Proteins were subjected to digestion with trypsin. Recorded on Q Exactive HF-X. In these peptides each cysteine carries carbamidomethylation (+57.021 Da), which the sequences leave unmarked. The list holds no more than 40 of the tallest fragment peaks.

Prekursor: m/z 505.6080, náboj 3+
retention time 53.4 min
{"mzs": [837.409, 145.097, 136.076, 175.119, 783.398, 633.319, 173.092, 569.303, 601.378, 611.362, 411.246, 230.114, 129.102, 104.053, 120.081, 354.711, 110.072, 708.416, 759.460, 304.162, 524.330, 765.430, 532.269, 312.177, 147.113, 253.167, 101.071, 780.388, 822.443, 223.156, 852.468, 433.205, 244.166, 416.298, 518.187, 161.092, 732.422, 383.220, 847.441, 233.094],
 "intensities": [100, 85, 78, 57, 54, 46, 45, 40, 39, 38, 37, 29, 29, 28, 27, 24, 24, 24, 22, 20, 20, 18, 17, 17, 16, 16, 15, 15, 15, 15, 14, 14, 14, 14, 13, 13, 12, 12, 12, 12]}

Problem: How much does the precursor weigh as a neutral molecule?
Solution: Taking the proton mass 1.00728 off the m/z and then multiplying by 3 gives 1513.802 Da.

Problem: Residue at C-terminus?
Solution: R (arginine).

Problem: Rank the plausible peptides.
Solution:
1) IRPSDVDMGQIKR [99%]

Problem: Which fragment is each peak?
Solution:
  175.119 y1
  416.298 y3
  601.378 y5
  732.422 y6
  847.441 y7
  569.303 b5
  783.398 b7
  253.167 b2-NH3
  101.071 Q immonium
  104.053 M immonium
Apparently also in the isolation window: QEYDESGPSIVHR (3+), giving y2 312.177, y3 411.246, y4 524.330, y5 611.362, y6 708.416, y8 852.468